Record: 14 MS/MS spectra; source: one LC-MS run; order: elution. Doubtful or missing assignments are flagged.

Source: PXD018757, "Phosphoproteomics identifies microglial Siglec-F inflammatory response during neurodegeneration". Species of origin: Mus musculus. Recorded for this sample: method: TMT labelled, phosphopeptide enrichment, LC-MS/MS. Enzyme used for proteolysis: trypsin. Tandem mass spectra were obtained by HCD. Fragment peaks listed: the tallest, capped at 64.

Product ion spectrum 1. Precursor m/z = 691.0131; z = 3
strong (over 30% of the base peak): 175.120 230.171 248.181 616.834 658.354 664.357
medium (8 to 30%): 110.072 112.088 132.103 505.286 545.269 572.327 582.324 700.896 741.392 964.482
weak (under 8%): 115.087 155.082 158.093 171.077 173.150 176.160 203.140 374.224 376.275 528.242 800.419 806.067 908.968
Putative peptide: [TMT6plex]-GSPTPSPRPGS[Phospho]PVPGSER
Confidence in the match: 90%
Elemental formula: C82[13C]4H141N25[15N]O31P
Calculated mass: 2070.0098 Da
Source protein: GAS2-like protein 1 (Gas2l1, Q8JZP9)
Precursor neutral mass: 2070.017 Da
Order not fixed by the main ion series: G1-S2, P3-T4, P5-R8, P9-G10, P12-V13, P14-E17
Fragment assignments: 175.120 -> y1; 545.269 -> y5; 741.392 -> y7; 374.224 -> b2; 572.327 -> b4; 505.286 -> b8^2; 582.324 -> b10^2; 158.093 -> y1-NH3; 528.242 -> y5-NH3; 964.482 -> y10-H3PO4; 800.419 -> y16-H3PO4^2; 616.834 -> b11-H3PO4^2; 658.354 -> precursor-H3PO4^3; 155.082 -> int PG; 112.088 -> imm(R-NH3); 230.171 -> tag ion

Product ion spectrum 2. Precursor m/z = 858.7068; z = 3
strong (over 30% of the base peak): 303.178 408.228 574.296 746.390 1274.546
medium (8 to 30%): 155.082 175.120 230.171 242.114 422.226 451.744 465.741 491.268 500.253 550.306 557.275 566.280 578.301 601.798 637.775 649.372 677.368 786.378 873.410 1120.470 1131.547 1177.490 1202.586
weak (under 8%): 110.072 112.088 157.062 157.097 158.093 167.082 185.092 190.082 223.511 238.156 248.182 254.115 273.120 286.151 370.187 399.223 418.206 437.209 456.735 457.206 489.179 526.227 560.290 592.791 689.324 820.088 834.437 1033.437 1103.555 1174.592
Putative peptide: [TMT6plex]-SSSSVS[Phospho]PSSNAPGSC[Carbamidomethyl]SPDGVDQR
Confidence in the match: 98%
Elemental formula: C95[13C]4H162N30[15N]O45PS
Calculated mass: 2573.0904 Da
Source protein: Tyrosine-protein phosphatase non-receptor type 3 (Ptpn3, A2ALK8)
Precursor neutral mass: 2573.099 Da
Order not fixed by the main ion series: S1-S3, S6-A11, G19-V20
Fragment assignments: 175.120 -> y1; 303.178 -> y2; 418.206 -> y3; 574.296 -> y5; 689.324 -> y6; 786.378 -> y7; 873.410 -> y8; 437.209 -> y8^2; 1033.437 -> y9; 1120.470 -> y10; 1177.490 -> y11; 1274.546 -> y12; 637.775 -> y12^2; 491.268 -> b3; 578.301 -> b4; 677.368 -> b5; 158.093 -> y1-NH3; 286.151 -> y2-NH3; 557.275 -> y5-NH3; 560.290 -> b4-H2O; 746.390 -> b6-H3PO4; 1131.547 -> b10-H3PO4; 1202.586 -> b11-H3PO4; 550.306 -> a4; 649.372 -> a5; 155.082 -> int PG; 157.097 -> int GV; 167.082 -> int PS-H2O; 185.092 -> int PS; 242.114 -> int PGS; 273.120 -> int SNA; 457.206 -> int PSSNA; 489.179 -> int PGSC[Carbamidomethyl]S; 112.088 -> imm(R-NH3); 230.171 -> tag ion

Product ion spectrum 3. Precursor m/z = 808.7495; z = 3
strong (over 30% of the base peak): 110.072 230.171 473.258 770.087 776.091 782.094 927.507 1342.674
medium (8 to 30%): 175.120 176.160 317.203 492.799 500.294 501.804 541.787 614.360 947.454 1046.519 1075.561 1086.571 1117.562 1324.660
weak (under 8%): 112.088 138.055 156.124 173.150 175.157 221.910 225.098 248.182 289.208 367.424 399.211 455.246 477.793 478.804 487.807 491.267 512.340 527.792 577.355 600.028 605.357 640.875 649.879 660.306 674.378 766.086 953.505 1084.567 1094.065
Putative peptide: [TMT6plex]-SSS[Phospho]PGK[TMT6plex]PQAVSSLSSSHSR
Confidence in the match: 95%
Elemental formula: C92[13C]8H169N28[15N]2O37P
Calculated mass: 2423.2212 Da
Source protein: AF4/FMR2 family member 4 (Aff4, Q9ESC8)
Precursor neutral mass: 2423.227 Da
Order not fixed by the main ion series: S2-S3, P4-K6, P7-Q8, S11-L13, H17-S18
Fragment assignments: 175.120 -> y1; 399.211 -> y3; 660.306 -> y6; 947.454 -> y9; 1046.519 -> y10; 1117.562 -> y11; 1342.674 -> y13; 927.507 -> y16^2; 317.203 -> b1; 541.787 -> b6^2; 1324.660 -> y13-H2O; 473.258 -> b3-H3PO4; 492.799 -> b6-H3PO4^2; 605.357 -> b8-H3PO4^2; 640.875 -> b9-H3PO4^2; 289.208 -> a1; 776.091 -> precursor-H3PO4^3; 225.098 -> int SH; 512.340 -> int PGK[TMT6plex]; 110.072 -> imm(H); 112.088 -> imm(R-NH3); 230.171 -> tag ion

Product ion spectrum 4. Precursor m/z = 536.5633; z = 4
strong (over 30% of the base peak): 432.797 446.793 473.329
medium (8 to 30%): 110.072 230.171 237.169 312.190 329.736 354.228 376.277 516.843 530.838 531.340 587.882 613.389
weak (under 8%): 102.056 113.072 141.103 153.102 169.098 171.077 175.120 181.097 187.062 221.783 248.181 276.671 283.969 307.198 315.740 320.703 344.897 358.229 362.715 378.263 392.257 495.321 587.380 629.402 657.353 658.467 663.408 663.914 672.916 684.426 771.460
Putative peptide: [TMT6plex]-K[TMT6plex]APHPAITSAGT[Phospho]PK[TMT6plex]
Confidence in the match: 99%
Elemental formula: C85[13C]12H163N21[15N]3O27P
Calculated mass: 2142.2171 Da
Source protein: Cyclin-dependent kinase 5 activator 1 (Cdk5r1, P61809)
Precursor neutral mass: 2142.224 Da
Order not fixed by the main ion series: K1-A2, T8-T12
Fragment assignments: 376.277 -> y1; 473.329 -> y2; 237.169 -> y2^2; 658.467 -> b2; 329.736 -> b2^2; 378.263 -> b3^2; 446.793 -> b4^2; 495.321 -> b5^2; 530.838 -> b6^2; 354.228 -> b6^3; 587.380 -> b7^2; 613.389 -> y4-H3PO4; 307.198 -> y4-H3PO4^2; 684.426 -> y5-H3PO4; 771.460 -> y6-H3PO4; 141.103 -> int AP-CO; 169.098 -> int AP; 110.072 -> imm(H); 230.171 -> tag ion; 531.340 -> b6^2 13C

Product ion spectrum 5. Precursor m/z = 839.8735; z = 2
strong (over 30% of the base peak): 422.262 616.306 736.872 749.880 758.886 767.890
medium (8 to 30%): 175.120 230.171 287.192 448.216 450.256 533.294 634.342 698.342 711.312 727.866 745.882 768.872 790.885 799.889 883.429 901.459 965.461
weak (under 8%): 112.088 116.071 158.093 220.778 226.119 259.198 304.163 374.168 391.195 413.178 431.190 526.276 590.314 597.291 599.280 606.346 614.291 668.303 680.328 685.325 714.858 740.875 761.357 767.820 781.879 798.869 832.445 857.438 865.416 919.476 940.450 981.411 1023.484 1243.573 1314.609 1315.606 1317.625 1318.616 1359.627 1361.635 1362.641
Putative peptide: [TMT6plex]-GYM[Oxidation]TPTS[Phospho]PAGSER
Confidence in the match: 95%
Elemental formula: C64[13C]4H109N17[15N]O27PS
Calculated mass: 1677.7272 Da
Source protein: Protein bassoon (Bsn, O88737)
Precursor neutral mass: 1677.732 Da
Order not fixed by the main ion series: P5-S7, P8-A9
Fragment assignments: 175.120 -> y1; 304.163 -> y2; 391.195 -> y3; 448.216 -> y4; 616.306 -> y6; 981.411 -> y9; 287.192 -> b1; 450.256 -> b2; 597.291 -> b3; 698.342 -> b4; 158.093 -> y1-NH3; 374.168 -> y3-NH3; 431.190 -> y4-NH3; 599.280 -> y6-NH3; 685.325 -> y7-H3PO4; 883.429 -> y9-H3PO4; 533.294 -> b3-CH4SO; 634.342 -> b4-CH4SO; 680.328 -> b4-H2O; 832.445 -> b6-CH4SO; 965.461 -> b7-H3PO4; 259.198 -> a1; 422.262 -> a2; 790.885 -> precursor-H3PO4^2; 226.119 -> int PAG; 112.088 -> imm(R-NH3); 230.171 -> tag ion

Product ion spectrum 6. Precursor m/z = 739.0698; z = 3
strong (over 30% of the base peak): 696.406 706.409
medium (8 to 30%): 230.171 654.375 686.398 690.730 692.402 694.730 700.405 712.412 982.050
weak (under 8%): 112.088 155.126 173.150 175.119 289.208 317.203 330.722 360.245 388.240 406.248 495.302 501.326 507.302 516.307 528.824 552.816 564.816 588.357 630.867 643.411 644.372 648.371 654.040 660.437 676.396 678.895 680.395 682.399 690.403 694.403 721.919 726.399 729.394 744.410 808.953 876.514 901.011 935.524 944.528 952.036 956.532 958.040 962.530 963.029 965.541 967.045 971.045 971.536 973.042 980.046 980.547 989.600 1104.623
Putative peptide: [TMT6plex]-SALSSS[Phospho]LRDLSEAGK[TMT6plex]R
Confidence in the match: 80%
Other possibilities: [TMT6plex]-SALSS[Phospho]SLRDLSEAGK[TMT6plex]R, 15%
Localization is not certain.
Source protein: IQ motif and SEC7 domain-containing protein 1 (Iqsec1, Q8R0S2)
Precursor neutral mass: 2214.188 Da
Fragment assignments (best match): 175.119 -> y1; 660.437 -> y4; 330.722 -> y4^2; 876.514 -> y6; 989.600 -> y7; 495.302 -> y7^2; 1104.623 -> y8; 552.816 -> y8^2; 630.867 -> y9^2; 317.203 -> b1; 388.240 -> b2; 501.326 -> b3; 588.357 -> b4; 643.411 -> y4-NH3; 678.895 -> y10-NH3^2; 721.919 -> y11-H3PO4^2; 808.953 -> y13-H3PO4^2; 901.011 -> y15-H3PO4^2; 744.410 -> b6-H3PO4; 507.302 -> b8-H3PO4^2; 564.816 -> b9-H3PO4^2; 729.394 -> b12-H3PO4^2; 289.208 -> a1; 360.245 -> a2; 706.409 -> precursor-H3PO4^3; 112.088 -> imm(R-NH3); 230.171 -> tag ion

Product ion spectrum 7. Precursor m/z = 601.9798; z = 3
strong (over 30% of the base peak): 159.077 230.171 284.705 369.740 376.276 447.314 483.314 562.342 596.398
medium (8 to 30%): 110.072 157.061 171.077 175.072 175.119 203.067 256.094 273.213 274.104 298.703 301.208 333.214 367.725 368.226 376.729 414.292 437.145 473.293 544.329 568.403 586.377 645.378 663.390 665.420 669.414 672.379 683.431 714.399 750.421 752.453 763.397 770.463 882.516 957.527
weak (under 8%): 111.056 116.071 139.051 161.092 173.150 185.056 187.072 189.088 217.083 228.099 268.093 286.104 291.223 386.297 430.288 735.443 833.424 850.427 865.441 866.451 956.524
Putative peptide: [TMT6plex]-ALS[Phospho]LSSADSTDAK[TMT6plex]
Confidence in the match: 99%
Elemental formula: C67[13C]8H129N16[15N]2O30P
Calculated mass: 1802.9069 Da
Source protein: Protein PRRC2B (Prrc2b, Q7TPM1)
Precursor neutral mass: 1802.918 Da
Order not fixed by the main ion series: S3-A7
Fragment assignments: 376.276 -> y1; 447.314 -> y2; 562.342 -> y3; 663.390 -> y4; 750.421 -> y5; 865.441 -> y6; 301.208 -> b1; 414.292 -> b2; 430.288 -> y2-NH3; 544.329 -> y3-H2O; 645.378 -> y4-H2O; 483.314 -> b3-H3PO4; 596.398 -> b4-H3PO4; 683.431 -> b5-H3PO4; 763.397 -> b5-H2O; 770.463 -> b6-H3PO4; 850.427 -> b6-H2O; 956.524 -> b8-H3PO4; 273.213 -> a1; 386.297 -> a2; 157.061 -> int SS-H2O; 159.077 -> int SA; 161.092 -> int ST-CO; 171.077 -> int ST-H2O; 175.072 -> int SS; 185.056 -> int DS-H2O; 187.072 -> int AD; 189.088 -> int ST; 203.067 -> int DS; 217.083 -> int TD; 256.094 -> int SAD-H2O; 274.104 -> int SAD; 230.171 -> tag ion; 866.451 -> y6 13C

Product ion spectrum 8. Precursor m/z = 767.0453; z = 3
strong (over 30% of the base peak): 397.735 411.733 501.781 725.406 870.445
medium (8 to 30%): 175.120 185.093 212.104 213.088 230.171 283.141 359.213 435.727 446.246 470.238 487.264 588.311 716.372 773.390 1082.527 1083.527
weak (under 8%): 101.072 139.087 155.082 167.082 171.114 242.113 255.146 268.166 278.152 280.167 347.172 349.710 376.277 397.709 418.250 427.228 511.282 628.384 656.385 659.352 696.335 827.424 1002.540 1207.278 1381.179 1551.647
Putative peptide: [TMT6plex]-ESPLS[Phospho]PPTVPDPGGATPGSAR
Confidence in the match: 98%
Elemental formula: C93[13C]4H157N25[15N]O36P
Calculated mass: 2298.1096 Da
Source protein: Centrosomal protein of 170 kDa protein B (Cep170b, Q80U49)
Precursor neutral mass: 2298.114 Da
Order not fixed by the main ion series: P3-L4, S5-V9, P10-D11, P17-A20
Fragment assignments: 175.120 -> y1; 487.264 -> y5; 588.311 -> y6; 659.352 -> y7; 716.372 -> y8; 773.390 -> y9; 870.445 -> y10; 435.727 -> y10^2; 1082.527 -> y12; 359.213 -> b1; 446.246 -> b2; 656.385 -> b4; 470.238 -> y5-NH3; 725.406 -> b5-H3PO4; 418.250 -> a2; 628.384 -> a4; 155.082 -> int PG; 167.082 -> int SP-H2O; 185.093 -> int SP; 212.104 -> int PGG; 213.088 -> int PD; 242.113 -> int PGS; 283.141 -> int PGGA; 230.171 -> tag ion; 1083.527 -> y12 13C

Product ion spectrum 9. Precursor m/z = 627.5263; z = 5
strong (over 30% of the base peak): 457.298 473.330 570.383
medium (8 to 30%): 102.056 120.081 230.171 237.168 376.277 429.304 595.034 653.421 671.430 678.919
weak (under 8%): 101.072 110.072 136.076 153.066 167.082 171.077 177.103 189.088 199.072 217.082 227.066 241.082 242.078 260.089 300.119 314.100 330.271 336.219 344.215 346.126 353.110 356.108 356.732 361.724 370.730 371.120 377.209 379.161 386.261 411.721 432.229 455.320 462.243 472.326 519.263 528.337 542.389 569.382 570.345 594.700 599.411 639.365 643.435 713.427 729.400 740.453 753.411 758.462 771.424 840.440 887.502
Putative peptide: [TMT6plex]-GGLLTSEEDSGFSTS[Phospho]PK[TMT6plex]DNSLPK[TMT6plex]
Confidence in the match: 65%
Other possibilities: [TMT6plex]-GGLLTSEEDSGFSTSPK[TMT6plex]DNS[Phospho]LPK[TMT6plex], 15%
Localization is not certain.
Precursor neutral mass: 3132.595 Da
Fragment assignments (best match): 376.277 -> y1; 473.330 -> y2; 237.168 -> y2^2; 678.919 -> y8^2; 344.215 -> b2; 457.298 -> b3; 570.383 -> b4; 671.430 -> b5; 758.462 -> b6; 887.502 -> b7; 455.320 -> y2-H2O; 569.382 -> y3-NH3; 713.427 -> y9-H3PO4^2; 753.411 -> y9-H2O^2; 653.421 -> b5-H2O; 740.453 -> b6-H2O; 429.304 -> a3; 542.389 -> a4; 643.435 -> a5; 171.077 -> int TS-H2O; 189.088 -> int TS; 199.072 -> int SE-H2O; 217.082 -> int SE; 242.078 -> int DSG-H2O; 260.089 -> int DSG; 346.126 -> int SEE; 379.161 -> int SGFS; 570.345 -> int PK[TMT6plex]D; 771.424 -> int PK[TMT6plex]DNS; 102.056 -> imm(E); 120.081 -> imm(F); 230.171 -> tag ion

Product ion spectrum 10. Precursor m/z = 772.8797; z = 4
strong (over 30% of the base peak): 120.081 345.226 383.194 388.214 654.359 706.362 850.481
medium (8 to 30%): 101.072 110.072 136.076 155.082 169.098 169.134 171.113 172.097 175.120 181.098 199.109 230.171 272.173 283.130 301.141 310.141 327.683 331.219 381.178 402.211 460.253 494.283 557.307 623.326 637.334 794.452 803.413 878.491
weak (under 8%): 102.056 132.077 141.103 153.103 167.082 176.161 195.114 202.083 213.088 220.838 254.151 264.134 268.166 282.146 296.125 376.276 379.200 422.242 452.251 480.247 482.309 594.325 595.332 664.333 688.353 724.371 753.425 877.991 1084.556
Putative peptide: [TMT6plex]-TYET[Phospho]PPPSPGLDPTFSNQPVPPDAVR
Confidence in the match: 60%
Other possibilities: [TMT6plex]-TYETPPPS[Phospho]PGLDPTFSNQPVPPDAVR, 30%; [TMT6plex]-TYETPPPSPGLDPTFS[Phospho]NQPVPPDAVR, 5%
Localization is not certain.
Source protein: MAGUK p55 subfamily member 2 (Mpp2, Q9WV34)
Precursor neutral mass: 3087.490 Da
Fragment assignments (best match): 175.120 -> y1; 345.226 -> y3; 460.253 -> y4; 557.307 -> y5; 654.359 -> y6; 327.683 -> y6^2; 753.425 -> y7; 850.481 -> y8; 331.219 -> b1; 494.283 -> b2; 623.326 -> b3; 637.334 -> y6-NH3; 706.362 -> b4-H3PO4; 803.413 -> b5-H3PO4; 1084.556 -> b8-H3PO4; 595.332 -> a3; 155.082 -> int PG; 171.113 -> int GL; 181.098 -> int PT-H2O; 195.114 -> int PP; 199.109 -> int PT; 202.083 -> int SN; 213.088 -> int DP; 264.134 -> int PPS-H2O; 268.166 -> int PGL; 282.146 -> int PPS; 310.141 -> int PPD; 379.200 -> int PPPS; 381.178 -> int PPDA; 383.194 -> int PGLD; 422.242 -> int QPVP; 452.251 -> int PSPGL; 480.247 -> int PGLDP; 101.072 -> imm(Q); 102.056 -> imm(E); 120.081 -> imm(F); 136.076 -> imm(Y); 230.171 -> tag ion

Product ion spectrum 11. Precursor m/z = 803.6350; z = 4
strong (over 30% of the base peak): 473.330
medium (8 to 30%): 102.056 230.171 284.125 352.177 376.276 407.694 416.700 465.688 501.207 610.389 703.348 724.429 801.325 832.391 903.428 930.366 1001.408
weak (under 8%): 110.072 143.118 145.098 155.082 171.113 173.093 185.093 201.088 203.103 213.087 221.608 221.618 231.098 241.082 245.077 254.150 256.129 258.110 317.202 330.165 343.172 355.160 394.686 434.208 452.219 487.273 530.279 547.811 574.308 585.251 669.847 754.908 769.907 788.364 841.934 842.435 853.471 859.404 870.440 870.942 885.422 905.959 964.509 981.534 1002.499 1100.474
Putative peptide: [TMT6plex]-STS[Phospho]SEEAVATEAGGSSLDELQENHPK[TMT6plex]
Confidence in the match: 45%
Other possibilities: [TMT6plex]-ST[Phospho]SSEEAVATEAGGSSLDELQENHPK[TMT6plex], 45%
Localization is not certain.
Source protein: Unconventional prefoldin RPB5 interactor (Uri1, Q3TLD5)
Precursor neutral mass: 3210.511 Da
Fragment assignments (best match): 376.276 -> y1; 473.330 -> y2; 610.389 -> y3; 724.429 -> y4; 853.471 -> y5; 981.534 -> y6; 547.811 -> y7^2; 669.847 -> y9^2; 769.907 -> y11^2; 841.934 -> y13^2; 870.440 -> y14^2; 905.959 -> y15^2; 317.202 -> b1; 585.251 -> b3; 801.325 -> b5; 930.366 -> b6; 1001.408 -> b7; 1100.474 -> b8; 964.509 -> y6-NH3; 487.273 -> b3-H3PO4; 574.308 -> b4-H3PO4; 703.348 -> b5-H3PO4; 832.391 -> b6-H3PO4; 903.428 -> b7-H3PO4; 1002.499 -> b8-H3PO4; 143.118 -> int AV-CO; 145.098 -> int AT-CO; 155.082 -> int AT-H2O; 171.113 -> int AV; 173.093 -> int AT; 201.088 -> int EA; 203.103 -> int TE-CO; 213.087 -> int TE-H2O; 231.098 -> int TE; 245.077 -> int DE; 258.110 -> int QE; 102.056 -> imm(E); 110.072 -> imm(H); 230.171 -> tag ion; 842.435 -> y13^2 13C; 870.942 -> y14^2 13C

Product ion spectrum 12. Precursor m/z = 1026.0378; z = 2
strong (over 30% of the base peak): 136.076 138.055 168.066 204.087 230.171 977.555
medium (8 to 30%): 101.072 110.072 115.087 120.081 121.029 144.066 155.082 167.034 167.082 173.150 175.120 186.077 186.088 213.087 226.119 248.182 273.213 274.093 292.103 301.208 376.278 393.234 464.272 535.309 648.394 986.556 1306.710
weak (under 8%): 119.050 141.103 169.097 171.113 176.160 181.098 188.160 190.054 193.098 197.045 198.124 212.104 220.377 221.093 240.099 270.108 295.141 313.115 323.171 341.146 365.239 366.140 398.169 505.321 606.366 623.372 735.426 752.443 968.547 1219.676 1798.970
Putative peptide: [TMT6plex]-YAALSLSETS[Phospho]LTEK[TMT6plex]
Confidence in the match: 35%
Other possibilities: [TMT6plex]-YAALSLSET[Phospho]SLTEK[TMT6plex], 30%; [TMT6plex]-YAALSLS[Phospho]ETSLTEK[TMT6plex], 25%
Localization is not certain.
Source protein: Apical junction component 1 homolog (Ajm1, A2AJA9)
Precursor neutral mass: 2050.061 Da
Fragment assignments (best match): 376.278 -> y1; 505.321 -> y2; 606.366 -> y3; 393.234 -> b1; 464.272 -> b2; 535.309 -> b3; 648.394 -> b4; 735.426 -> b5; 365.239 -> a1; 136.076 -> imm(Y); 230.171 -> tag ion

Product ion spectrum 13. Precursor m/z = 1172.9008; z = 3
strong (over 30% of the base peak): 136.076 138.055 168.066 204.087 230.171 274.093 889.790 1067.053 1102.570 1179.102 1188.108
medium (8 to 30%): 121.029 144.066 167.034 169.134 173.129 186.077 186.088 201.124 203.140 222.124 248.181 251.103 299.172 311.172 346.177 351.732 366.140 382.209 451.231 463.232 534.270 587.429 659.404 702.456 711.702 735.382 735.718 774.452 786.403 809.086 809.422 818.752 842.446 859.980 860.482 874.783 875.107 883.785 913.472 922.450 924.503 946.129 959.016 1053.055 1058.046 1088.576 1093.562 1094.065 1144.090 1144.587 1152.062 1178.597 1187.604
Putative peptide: [TMT6plex]-K[TMT6plex]DK[TMT6plex]EETEGNES[Phospho]SEATS[Phospho]PVNAIYSLA
Confidence in the match: 45%
Other possibilities: [TMT6plex]-K[TMT6plex]DK[TMT6plex]EETEGNES[Phospho]SEATSPVNAIYS[Phospho]LA, 20%; [TMT6plex]-K[TMT6plex]DK[TMT6plex]EETEGNESS[Phospho]EATS[Phospho]PVNAIYSLA, 10%
Localization is not certain.
Precursor neutral mass: 3515.681 Da
Fragment assignments (best match): 203.140 -> y2; 587.429 -> b1; 702.456 -> b2; 351.732 -> b2^2; 659.404 -> b5^2; 774.452 -> b7^2; 859.980 -> b9^2; 924.503 -> b10^2; 959.016 -> b11-H3PO4^2; 1067.053 -> b13-H3PO4^2; 1102.570 -> b14-H3PO4^2; 299.172 -> int NAI; 311.172 -> int PVN; 382.209 -> int PVNA; 136.076 -> imm(Y); 230.171 -> tag ion; 860.482 -> b9^2 13C

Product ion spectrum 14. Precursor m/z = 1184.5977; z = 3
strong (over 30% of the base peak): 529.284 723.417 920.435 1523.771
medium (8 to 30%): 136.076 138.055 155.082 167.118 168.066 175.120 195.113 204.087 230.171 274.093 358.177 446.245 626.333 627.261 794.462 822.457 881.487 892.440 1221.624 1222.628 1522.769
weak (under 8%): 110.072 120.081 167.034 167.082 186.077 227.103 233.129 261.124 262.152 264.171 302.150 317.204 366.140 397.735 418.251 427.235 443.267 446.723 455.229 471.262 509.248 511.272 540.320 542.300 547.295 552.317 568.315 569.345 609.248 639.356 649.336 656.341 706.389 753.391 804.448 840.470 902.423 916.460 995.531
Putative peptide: [TMT6plex]-SET[Phospho]PPVPPPPPYLANYPGFPENGTPGPPISR
Confidence in the match: 90%
Elemental formula: C159[13C]4H241N37[15N]O49P
Calculated mass: 3550.7377 Da
Source protein: Protein PRRC2A (Prrc2a, Q7TSC1)
Precursor neutral mass: 3550.771 Da
Order not fixed by the main ion series: P4-V6, P7-Y16, P17-F19, P20-E21, G23-T24, P25-G26, P27-I29
Fragment assignments: 175.120 -> y1; 262.152 -> y2; 569.345 -> y5; 723.417 -> y7; 881.487 -> y9; 995.531 -> y10; 1221.624 -> y12; 1522.769 -> y15; 317.204 -> b1; 446.245 -> b2; 627.261 -> b3; 920.435 -> b6; 552.317 -> y5-NH3; 706.389 -> y7-NH3; 529.284 -> b3-H3PO4; 609.248 -> b3-H2O; 626.333 -> b4-H3PO4; 822.457 -> b6-H3PO4; 902.423 -> b6-H2O; 418.251 -> a2; 892.440 -> a6; 155.082 -> int PG; 167.118 -> int PP-CO; 195.113 -> int PP; 227.103 -> int PE; 233.129 -> int PY-CO; 261.124 -> int PY; 302.150 -> int PGF; 358.177 -> int PPY; 455.229 -> int PPPY; 471.262 -> int PPYL; 542.300 -> int PPYLA; 568.315 -> int PPPYL; 639.356 -> int PPPYLA; 649.336 -> int PPPPPY; 656.341 -> int PPYLAN; 120.081 -> imm(F); 136.076 -> imm(Y); 230.171 -> tag ion; 1222.628 -> y12 13C; 1523.771 -> y15 13C